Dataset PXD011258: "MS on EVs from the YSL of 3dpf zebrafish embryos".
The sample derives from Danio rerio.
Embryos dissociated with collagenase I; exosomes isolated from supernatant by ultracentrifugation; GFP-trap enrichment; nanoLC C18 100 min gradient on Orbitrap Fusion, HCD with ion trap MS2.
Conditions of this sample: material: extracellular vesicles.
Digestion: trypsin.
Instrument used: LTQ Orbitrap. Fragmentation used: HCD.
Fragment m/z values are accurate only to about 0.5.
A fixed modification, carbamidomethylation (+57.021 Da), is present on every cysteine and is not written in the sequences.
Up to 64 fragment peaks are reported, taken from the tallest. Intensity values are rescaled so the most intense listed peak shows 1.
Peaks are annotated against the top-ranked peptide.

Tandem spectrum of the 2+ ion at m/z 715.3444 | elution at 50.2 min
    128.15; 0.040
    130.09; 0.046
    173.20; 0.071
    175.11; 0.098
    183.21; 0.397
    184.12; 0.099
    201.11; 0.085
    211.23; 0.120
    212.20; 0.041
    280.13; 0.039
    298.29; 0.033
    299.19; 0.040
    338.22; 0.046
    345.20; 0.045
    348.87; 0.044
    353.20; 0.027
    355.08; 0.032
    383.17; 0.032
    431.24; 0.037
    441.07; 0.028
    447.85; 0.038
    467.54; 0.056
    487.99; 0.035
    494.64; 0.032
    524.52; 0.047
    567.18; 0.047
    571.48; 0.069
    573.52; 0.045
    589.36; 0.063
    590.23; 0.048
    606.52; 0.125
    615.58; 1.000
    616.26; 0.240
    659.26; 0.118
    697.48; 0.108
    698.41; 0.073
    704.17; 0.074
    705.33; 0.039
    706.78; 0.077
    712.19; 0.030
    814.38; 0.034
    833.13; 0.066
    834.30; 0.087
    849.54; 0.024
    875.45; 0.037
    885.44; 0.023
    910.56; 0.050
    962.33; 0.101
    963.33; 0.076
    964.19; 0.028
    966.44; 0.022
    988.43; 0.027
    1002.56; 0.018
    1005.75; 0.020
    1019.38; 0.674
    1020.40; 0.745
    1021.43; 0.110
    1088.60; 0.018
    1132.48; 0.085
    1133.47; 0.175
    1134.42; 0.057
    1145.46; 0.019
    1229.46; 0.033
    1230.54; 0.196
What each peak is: 175.11 (y1), 345.20 (y3), 589.36 (y5), 962.33 (y8), 1019.38 (y9), 1132.48 (y10), 1229.46 (y11), 615.58 (y11 2+), 659.26 (y12 2+), 201.11 (b2), 606.52 (y11-H2O 2+), 183.21 (b2-H2O), 280.13 (b3-H2O), 173.20 (a2), 383.17 (a4), 963.33 (y8 isotope)
Call: LSPIGEEDEDVAR
Chance of being right: 0.99
Lower-ranked matches: n/a
Elemental formula: C59H96N16O25
Intensity explained: 47%
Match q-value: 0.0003
Protein's organism: Danio rerio
Precursor neutral mass: 1428.674 Da